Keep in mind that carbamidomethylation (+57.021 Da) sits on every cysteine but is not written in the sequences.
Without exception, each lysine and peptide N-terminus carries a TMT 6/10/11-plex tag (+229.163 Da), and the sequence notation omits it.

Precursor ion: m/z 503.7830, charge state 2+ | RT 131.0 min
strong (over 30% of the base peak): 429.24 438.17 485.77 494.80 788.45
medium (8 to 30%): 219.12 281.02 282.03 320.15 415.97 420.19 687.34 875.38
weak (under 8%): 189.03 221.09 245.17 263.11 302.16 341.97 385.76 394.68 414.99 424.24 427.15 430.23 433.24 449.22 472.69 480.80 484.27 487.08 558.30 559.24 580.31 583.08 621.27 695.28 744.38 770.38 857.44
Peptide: SQLETSL
Probability correct: 0.98
Lower-ranked matches: none close
Modifications: only the fixed ones | Explained intensity: 39% | Bonds covered: 4 of 6 | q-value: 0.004 | Observed mass: 1005.551 Da | Specificity: one end was not made by the enzyme
Ions assigned: 219.12 = y(2)+; 320.15 = y(3)+; 427.15 = b(2)-H2O+; 449.22 = y(4)+; 494.80 = precursor-H2O++; 558.30 = b(3)+; 559.24 = b(3)+ isotope; 687.34 = b(4)+; 770.38 = b(5)-H2O+; 788.45 = b(5)+; 857.44 = b(6)-H2O+; 875.38 = b(6)+

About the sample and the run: Sample species: Rattus norvegicus. Sample details: strain: Han Wistar (RjHan:WI); time: 12 weeks on diet; diet: CDAA and CSAA animals mixed in one TMT plex. The protease used was trypsin. Fragmentation: CID; instrument: Orbitrap Fusion Lumos. Fragments were measured at unit resolution, so match them within 0.5 m/z.